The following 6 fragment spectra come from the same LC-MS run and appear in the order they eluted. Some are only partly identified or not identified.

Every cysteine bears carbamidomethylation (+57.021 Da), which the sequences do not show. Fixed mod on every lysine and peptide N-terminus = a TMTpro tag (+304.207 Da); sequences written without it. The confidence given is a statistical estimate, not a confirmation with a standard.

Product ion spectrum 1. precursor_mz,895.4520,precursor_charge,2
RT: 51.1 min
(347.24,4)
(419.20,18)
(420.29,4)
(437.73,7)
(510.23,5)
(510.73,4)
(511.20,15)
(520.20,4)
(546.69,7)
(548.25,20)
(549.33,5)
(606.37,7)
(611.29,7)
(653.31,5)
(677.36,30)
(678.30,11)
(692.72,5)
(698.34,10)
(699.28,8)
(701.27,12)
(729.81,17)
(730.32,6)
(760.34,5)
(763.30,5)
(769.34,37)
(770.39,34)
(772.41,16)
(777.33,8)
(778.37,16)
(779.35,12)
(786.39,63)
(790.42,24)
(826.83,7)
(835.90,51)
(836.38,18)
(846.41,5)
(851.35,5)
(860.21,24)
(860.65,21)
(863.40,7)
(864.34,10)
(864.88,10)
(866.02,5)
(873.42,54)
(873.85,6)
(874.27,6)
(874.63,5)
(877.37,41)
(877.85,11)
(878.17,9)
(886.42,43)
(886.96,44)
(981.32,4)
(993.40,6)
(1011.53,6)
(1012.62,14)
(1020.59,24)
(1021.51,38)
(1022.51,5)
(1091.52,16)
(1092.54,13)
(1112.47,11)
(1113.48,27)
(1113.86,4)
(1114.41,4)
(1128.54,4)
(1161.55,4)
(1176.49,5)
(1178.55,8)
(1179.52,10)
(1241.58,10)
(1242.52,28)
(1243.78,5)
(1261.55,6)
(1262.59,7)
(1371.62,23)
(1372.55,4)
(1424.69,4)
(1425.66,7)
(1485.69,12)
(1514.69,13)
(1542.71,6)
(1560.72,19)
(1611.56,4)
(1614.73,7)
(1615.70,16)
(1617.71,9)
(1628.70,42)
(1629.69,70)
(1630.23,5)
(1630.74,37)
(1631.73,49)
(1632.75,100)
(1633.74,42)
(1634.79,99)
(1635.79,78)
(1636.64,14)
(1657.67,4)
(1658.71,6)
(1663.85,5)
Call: NEETLEASTYATR picked at isotope +1
Probability: 99%
Also possible: none found
Peak assignments: y3 = 347.24 | b1 = 419.20 | b1 M+1 = 420.29 | y4 = 510.23 | a2 = 520.20 | b2 = 548.25 | b2 M+1 = 549.33 | y5 = 611.29 | b3 = 677.36 | b3 M+1 = 678.30 | y6 = 698.34 | b4-H2O = 760.34 | y7 = 769.34 | b4 = 778.37 | a5 = 863.40 | b5-H2O = 873.42 | p-H2O^2+ = 886.42 | y9-H2O = 993.40 | y9 = 1011.53 | b6 = 1020.59 | b7 = 1091.52 | b7 M+1 = 1092.54 | y10 = 1112.47 | b8-NH3 = 1161.55 | b8 = 1178.55 | y11 = 1241.58 | b9-H2O = 1261.55 | b9-NH3 = 1262.59 | b10-H2O = 1424.69 | b10-NH3 = 1425.66 | b12 = 1614.73

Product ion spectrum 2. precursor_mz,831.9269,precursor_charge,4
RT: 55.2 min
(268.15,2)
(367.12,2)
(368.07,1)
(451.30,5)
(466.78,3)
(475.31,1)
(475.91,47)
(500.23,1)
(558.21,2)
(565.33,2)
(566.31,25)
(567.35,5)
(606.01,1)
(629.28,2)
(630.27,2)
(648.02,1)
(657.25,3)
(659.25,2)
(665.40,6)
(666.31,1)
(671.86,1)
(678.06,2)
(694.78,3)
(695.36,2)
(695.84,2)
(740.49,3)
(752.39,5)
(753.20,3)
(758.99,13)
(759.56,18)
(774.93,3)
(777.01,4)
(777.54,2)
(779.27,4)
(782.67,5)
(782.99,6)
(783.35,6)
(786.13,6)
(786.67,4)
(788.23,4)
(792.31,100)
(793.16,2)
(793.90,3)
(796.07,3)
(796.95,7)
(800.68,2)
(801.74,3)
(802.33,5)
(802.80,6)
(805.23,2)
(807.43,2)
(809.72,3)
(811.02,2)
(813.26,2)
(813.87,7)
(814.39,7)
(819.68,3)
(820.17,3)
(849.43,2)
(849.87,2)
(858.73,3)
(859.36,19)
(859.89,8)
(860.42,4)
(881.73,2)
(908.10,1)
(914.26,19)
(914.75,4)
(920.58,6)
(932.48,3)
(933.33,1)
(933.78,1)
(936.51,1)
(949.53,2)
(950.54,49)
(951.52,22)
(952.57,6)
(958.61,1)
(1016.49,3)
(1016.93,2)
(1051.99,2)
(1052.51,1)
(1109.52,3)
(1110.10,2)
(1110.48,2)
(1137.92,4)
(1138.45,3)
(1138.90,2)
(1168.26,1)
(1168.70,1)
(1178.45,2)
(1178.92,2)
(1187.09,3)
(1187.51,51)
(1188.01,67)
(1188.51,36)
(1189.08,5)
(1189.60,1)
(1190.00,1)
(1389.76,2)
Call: KCEQYASQNPGCAN(deam)GVPTSVDK picked at isotope +1
Probability: 80%
Also possible: none found
Peak assignments: y1 = 451.30 | y6^2+ = 475.91 | y2 = 566.31 | y2 M+1 = 567.35 | y3 = 665.40 | y3 M+1 = 666.31 | y4 = 752.39 | y4 M+1 = 753.20 | b9^2+ = 859.36 | y6-H2O = 932.48 | y6-H2O M+1 = 933.33 | y6 = 950.54 | y6 M+1 = 951.52 | b12^2+ = 1016.49 | b13^2+ = 1051.99 | b14^2+ = 1109.52 | b16^2+ = 1188.01

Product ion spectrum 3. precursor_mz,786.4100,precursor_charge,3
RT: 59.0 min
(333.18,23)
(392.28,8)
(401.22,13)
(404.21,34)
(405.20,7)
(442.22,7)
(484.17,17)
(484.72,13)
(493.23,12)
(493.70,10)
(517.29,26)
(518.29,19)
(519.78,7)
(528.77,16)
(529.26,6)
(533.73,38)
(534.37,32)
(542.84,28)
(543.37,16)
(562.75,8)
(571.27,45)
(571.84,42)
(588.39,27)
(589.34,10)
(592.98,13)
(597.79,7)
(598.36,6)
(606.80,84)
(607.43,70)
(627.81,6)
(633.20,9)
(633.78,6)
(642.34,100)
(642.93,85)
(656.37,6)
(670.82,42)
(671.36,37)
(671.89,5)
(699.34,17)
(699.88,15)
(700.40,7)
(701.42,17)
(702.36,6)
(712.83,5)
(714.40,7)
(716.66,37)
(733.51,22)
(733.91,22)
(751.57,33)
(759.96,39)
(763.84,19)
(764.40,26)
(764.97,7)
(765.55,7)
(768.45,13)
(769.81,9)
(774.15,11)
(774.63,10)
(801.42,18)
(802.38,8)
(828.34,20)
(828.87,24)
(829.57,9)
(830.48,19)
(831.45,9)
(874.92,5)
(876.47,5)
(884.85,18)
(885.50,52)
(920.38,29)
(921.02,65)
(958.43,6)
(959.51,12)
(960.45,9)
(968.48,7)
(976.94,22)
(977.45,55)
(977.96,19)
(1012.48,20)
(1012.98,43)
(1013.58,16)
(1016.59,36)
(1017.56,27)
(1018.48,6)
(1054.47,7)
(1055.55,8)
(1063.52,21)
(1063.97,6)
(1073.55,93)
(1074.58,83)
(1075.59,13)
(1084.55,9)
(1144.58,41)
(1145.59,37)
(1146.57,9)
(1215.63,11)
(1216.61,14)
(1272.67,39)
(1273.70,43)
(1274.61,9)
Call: HTGNSPSVGAAGGEELALATGR picked at isotope +1
Probability: 99%
Also possible: none found
Peak assignments: y3 = 333.18 | b5^2+ = 401.22 | y4 = 404.21 | y4 M+1 = 405.20 | b1 = 442.22 | b7^2+ = 493.23 | y5 = 517.29 | b8^2+ = 542.84 | b2 = 543.37 | b9^2+ or y6-NH3 = 571.27 | y6 = 588.39 | y6 M+1 = 589.34 | b10^2+ = 606.80 | y14-H2O^2+ = 627.81 | b11^2+ = 642.34 | b12^2+ = 670.82 | b13^2+ = 699.34 | y7 = 701.42 | y7 M+1 = 702.36 | b4 = 714.40 | b14^2+ = 763.84 | b5 = 801.42 | b5 M+1 = 802.38 | b15^2+ = 828.87 | y8 = 830.48 | y8 M+1 = 831.45 | b16^2+ = 884.85 | b17^2+ = 920.38 | y21^2+ = 958.43 | y9 = 959.51 | y9 M+1 = 960.45 | b18^2+ = 977.45 | b19^2+ = 1012.98 | y10 = 1016.59 | y10 M+1 = 1017.56 | y11-H2O = 1055.55 | b20^2+ = 1063.52 | y11 = 1073.55 | b8 = 1084.55 | y12 = 1144.58 | y12 M+1 = 1145.59 | y13 = 1215.63 | y14 = 1272.67

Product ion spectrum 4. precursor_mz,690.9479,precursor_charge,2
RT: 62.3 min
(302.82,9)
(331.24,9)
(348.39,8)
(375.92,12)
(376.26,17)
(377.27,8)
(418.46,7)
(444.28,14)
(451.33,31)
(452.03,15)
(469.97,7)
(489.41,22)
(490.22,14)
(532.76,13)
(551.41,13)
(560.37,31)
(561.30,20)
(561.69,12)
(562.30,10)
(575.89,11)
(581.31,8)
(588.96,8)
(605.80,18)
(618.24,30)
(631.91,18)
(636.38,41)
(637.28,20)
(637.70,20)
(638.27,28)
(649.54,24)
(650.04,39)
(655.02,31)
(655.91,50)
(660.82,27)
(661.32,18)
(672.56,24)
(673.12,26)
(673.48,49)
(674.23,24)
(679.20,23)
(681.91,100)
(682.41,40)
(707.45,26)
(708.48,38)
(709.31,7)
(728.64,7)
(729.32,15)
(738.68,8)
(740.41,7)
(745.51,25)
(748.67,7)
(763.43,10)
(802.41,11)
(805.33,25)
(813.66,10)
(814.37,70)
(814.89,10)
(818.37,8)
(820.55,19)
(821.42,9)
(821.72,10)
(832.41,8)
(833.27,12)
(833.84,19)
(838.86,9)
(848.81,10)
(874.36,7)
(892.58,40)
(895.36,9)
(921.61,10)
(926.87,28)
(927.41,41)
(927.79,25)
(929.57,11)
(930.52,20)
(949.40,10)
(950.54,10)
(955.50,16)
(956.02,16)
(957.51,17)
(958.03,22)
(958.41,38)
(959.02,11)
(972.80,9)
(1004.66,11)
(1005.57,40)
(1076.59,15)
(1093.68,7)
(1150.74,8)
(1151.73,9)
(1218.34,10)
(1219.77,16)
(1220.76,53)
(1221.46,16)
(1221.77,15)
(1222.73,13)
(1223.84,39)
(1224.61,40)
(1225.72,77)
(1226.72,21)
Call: ALALAGQK picked at isotope +1
Probability: 98%
Also possible: none found
Peak assignments: a1 = 348.39 | b1 = 376.26 | y1 = 451.33 | b2 = 489.41 | b3 = 560.37 | y3 = 636.38 | y3 M+1 = 637.28 | b4 = 673.48 | p-H2O^2+ = 681.91 | p-NH3^2+ = 682.41 | y4 = 707.45 | y5 = 820.55 | y5 M+1 = 821.42 | b7 = 929.57 | y7 = 1004.66

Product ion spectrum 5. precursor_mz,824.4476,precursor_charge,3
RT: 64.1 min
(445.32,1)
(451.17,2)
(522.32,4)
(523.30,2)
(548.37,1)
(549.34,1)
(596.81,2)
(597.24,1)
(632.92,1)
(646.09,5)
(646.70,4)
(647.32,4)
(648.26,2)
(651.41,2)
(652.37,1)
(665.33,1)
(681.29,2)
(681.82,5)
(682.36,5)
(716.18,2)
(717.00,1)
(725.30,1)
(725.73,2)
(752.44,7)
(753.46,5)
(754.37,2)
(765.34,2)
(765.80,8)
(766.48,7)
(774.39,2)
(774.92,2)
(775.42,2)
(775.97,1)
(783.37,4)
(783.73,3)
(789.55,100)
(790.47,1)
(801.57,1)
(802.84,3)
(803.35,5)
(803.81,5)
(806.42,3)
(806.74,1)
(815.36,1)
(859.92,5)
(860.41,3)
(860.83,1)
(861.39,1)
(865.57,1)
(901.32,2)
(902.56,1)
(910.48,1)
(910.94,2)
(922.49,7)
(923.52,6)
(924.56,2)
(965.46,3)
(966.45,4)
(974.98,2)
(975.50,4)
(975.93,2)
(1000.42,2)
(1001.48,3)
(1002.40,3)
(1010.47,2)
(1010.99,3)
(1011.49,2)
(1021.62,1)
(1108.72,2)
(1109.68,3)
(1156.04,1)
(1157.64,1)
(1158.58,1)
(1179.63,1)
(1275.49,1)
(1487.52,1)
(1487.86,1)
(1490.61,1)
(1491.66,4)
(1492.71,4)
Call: VTYCHPEVASVGITEAK picked at isotope +2
Probability: 99%
Also possible: none found
Peak assignments: y1 = 451.17 | y2 = 522.32 | y2 M+1 = 523.30 | b8^2+ = 646.09 | y4 = 752.44 | b11-H2O^2+ or b11-NH3^2+ = 765.80 | b12^2+ = 802.84 | y6 = 922.49 | b5 = 965.46

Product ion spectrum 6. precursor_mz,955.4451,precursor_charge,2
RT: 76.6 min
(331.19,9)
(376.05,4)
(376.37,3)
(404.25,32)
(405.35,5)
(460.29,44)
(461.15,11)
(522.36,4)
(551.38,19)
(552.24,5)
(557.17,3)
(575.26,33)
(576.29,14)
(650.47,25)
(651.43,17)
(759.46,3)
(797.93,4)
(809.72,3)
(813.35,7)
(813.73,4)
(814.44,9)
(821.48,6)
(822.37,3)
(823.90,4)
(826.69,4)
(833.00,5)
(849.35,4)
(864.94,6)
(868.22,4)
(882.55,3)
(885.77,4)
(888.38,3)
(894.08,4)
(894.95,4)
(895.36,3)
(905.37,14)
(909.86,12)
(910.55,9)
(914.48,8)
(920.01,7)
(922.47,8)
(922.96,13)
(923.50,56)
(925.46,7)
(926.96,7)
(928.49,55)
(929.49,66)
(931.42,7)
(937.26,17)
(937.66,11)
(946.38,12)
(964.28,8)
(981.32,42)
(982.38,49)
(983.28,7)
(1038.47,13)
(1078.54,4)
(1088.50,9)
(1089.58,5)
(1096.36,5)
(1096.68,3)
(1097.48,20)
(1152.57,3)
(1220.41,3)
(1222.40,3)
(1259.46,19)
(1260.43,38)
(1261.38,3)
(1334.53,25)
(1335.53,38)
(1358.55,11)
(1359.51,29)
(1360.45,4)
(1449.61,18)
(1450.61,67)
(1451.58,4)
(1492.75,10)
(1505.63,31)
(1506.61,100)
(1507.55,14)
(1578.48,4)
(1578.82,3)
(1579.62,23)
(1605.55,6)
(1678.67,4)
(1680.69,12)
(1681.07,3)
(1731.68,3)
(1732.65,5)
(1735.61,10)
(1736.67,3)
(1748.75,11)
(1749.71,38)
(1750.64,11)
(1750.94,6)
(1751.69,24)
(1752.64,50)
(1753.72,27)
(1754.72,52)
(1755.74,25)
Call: VFVYDCMDDEGVR picked at isotope +1
Probability: 99%
Also possible: none found
Peak assignments: y3 = 331.19 | a1 = 376.37 | b1 = 404.25 | b1 M+1 = 405.35 | y4 = 460.29 | y4 M+1 = 461.15 | b2 = 551.38 | b2 M+1 = 552.24 | y5-H2O = 557.17 | y5 = 575.26 | y5 M+1 = 576.29 | b3 = 650.47 | b4 = 813.35 | y7 = 821.48 | y7 M+1 = 822.37 | b5-H2O = 910.55 | b5 = 928.49 | y8-NH3 = 964.28 | y8 = 981.32 | b6 = 1088.50 | b6 M+1 = 1089.58 | y9 = 1096.36 | y10 = 1259.46 | b8 = 1334.53 | y11 = 1358.55 | b9 = 1449.61 | y12 = 1505.63

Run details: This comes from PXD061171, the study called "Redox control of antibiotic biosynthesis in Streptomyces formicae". Source organism: Streptomyces formicae. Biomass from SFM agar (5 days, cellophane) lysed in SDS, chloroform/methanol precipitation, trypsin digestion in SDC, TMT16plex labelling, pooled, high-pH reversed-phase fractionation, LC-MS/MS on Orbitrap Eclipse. Experimental condition: material: whole-cell biomass; medium: SFM agar; time: 5 days growth. Peptides were produced with trypsin as the protease. MS2 spectra: CID, acquired on Orbitrap Eclipse. Expect fragment mass errors of up to 0.5 m/z.